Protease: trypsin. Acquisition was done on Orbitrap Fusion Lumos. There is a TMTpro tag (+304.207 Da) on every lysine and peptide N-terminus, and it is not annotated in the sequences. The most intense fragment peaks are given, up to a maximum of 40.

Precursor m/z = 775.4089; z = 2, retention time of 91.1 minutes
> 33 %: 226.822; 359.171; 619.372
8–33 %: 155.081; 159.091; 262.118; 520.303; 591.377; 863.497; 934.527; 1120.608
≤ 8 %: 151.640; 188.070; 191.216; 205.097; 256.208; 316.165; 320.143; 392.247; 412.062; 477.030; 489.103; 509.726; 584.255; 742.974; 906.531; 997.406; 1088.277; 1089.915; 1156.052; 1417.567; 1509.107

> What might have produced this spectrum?
SQVPFAWAPGW
ID confidence: 99%

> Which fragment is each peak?
205.097 = y1 +W, 262.118 = y2 +G, 359.171 = y3 +P, 392.247 = b1 +S, 520.303 = b2 +Q, 619.372 = b3 +V, 863.497 = b5 +PF, 934.527 = b6 +A, 1120.608 = b7 +W, 591.377 = a3, 906.531 = a6, 155.081 = internal PG, 316.165 = internal PFA, 159.091 = imm W

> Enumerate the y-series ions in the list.
y1, y2 and y3.